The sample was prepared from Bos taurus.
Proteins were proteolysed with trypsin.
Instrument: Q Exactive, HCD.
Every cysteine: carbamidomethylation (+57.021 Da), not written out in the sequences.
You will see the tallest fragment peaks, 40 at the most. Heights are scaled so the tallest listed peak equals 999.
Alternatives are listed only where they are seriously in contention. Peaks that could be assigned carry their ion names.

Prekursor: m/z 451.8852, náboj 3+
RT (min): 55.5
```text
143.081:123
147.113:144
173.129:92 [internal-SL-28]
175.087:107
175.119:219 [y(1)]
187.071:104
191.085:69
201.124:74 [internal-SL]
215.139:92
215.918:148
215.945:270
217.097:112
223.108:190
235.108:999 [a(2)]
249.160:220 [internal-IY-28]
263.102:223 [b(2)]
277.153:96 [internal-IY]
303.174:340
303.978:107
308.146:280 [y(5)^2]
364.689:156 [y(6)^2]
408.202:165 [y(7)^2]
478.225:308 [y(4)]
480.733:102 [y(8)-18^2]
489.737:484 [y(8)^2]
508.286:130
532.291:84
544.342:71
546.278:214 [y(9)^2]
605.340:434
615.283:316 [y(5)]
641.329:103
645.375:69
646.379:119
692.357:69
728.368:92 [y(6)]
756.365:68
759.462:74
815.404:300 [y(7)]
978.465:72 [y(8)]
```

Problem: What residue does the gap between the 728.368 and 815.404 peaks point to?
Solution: The distance between the peaks is 87.036, which fits the residue mass of serine (S), 87.032.

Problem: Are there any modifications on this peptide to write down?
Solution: No reportable modification.

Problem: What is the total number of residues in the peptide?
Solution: 11 residues.

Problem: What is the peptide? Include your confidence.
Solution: DFIYSLHSSER
ID confidence: near certain, 99%

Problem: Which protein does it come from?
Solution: Transmembrane protein 65 (TMEM65, Q0VCH8), residues 70 to 80.

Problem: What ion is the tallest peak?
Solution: m/z 235.108 = a(2); the first 2 residues (DF), charge 1+, minus CO.